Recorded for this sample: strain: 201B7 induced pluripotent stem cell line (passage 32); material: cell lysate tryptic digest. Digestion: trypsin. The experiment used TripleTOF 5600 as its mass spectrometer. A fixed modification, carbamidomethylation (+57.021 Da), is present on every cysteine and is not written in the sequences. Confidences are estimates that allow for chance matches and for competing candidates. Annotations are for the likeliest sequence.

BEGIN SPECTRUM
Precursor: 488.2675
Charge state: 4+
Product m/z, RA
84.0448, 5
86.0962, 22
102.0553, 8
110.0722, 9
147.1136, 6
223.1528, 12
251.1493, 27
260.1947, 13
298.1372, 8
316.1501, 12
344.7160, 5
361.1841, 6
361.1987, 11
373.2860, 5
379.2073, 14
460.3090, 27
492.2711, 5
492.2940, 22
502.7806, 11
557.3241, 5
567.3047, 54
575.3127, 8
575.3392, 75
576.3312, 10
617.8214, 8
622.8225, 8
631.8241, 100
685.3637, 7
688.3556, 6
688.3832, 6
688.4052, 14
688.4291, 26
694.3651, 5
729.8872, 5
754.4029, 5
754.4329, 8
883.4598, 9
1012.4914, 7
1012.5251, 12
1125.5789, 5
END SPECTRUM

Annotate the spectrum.
84.04 [E-H2O immonium] | 86.10 [L/I immonium] | 102.06 [E immonium] | 110.07 [H immonium] | 147.11 [y1] | 223.15 [a2] | 251.15 [b2] | 260.19 [y2] | 298.14 [internal-LDS-H2O] | 316.15 [internal-LDS] | 344.72 [y6(2+)] | 361.20 [b3-H2O] | 373.29 [y3] | 379.21 [b3] | 460.31 [y4] | 492.29 [b4] | 502.78 [b9(2+)] | 557.32 [y5-H2O] | 567.30 [b10(2+)] | 575.34 [y5] | 622.82 [b11-H2O(2+)] | 631.82 [b11(2+)] | 685.36 [y12-H2O(2+)] | 688.38 [b12(2+)] | 688.43 [y6] | 694.37 [y12(2+)] | 729.89 [y13(2+)]

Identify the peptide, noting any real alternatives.
  HLQLAIRGDEELDSLIK	99%

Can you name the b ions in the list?
b2, b3, b4, b9, b10, b11 and b12.

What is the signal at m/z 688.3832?
For m/z 688.3832, the assignment is b12(2+): the first 12 residues (HLQLAIRGDEEL), charge 2+.

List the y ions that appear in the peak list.
y1, y2, y3, y4, y5, y6, y12 and y13.